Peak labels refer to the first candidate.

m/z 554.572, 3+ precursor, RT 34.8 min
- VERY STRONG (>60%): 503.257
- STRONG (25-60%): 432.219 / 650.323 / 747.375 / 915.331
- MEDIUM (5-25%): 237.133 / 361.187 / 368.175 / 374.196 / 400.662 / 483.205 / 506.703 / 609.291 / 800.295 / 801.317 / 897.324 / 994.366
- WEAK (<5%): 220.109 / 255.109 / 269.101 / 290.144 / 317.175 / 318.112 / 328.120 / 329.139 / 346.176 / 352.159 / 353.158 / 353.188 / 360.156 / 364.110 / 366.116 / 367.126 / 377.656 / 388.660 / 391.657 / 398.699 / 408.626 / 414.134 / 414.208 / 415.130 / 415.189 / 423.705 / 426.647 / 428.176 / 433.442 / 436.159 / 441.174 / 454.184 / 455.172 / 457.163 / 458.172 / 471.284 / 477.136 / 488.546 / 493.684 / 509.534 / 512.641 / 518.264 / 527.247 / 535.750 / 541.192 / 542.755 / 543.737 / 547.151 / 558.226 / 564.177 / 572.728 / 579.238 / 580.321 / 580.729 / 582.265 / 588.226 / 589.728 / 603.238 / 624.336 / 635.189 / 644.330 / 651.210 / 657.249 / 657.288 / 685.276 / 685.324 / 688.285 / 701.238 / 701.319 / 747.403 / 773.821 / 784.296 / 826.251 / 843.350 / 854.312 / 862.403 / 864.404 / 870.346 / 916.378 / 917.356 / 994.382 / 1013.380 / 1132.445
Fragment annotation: 290.14 [y2 +DR], 361.19 [y3 +A], 432.22 [y4 +A], 503.26 [y5 +A], 650.32 [y6 +F], 747.38 [y7 +P], 374.20 [y7++], 862.40 [y8 +D], 237.13 [b2 +VH], 368.18 [b3 +M], 483.21 [b4 +D], 685.28 [b6 +AM], 800.30 [b7 +D], 400.66 [b7++], 915.33 [b8 +D], 458.17 [b8++], 506.70 [b9++ +P], 414.21 [y4-H2O], 415.19 [y4-NH3], 391.66 [b7-H2O++], 897.32 [b8-H2O], 994.38 [b9-H2O], 657.29 [a6], 318.11 [int. MDA], 360.16 [int. DPF], 455.17 [int. HMDA]
Rank 1: VHMDAMDDPFAAADR, probability 0.99
Modified residues: none | Elemental formula: C69H104N20O24S2 | Monoisotopic mass: 1660.6974 Da | Matched intensity: 66% | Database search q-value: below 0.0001 | Protein: Metallophosphatase domain protein (CCNA_03353, A0A0H3CEN8) | Location: 126-140 | Protein's organism: Caulobacter vibrioides | Residues the ladder does not order: V1-H2, A5-M6, D14-R15

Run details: This sample is of Caulobacter vibrioides NA1000 origin. The sample: strain: NA1000; material: whole cells. The protease used was trypsin. The spectra were recorded on timsTOF Pro.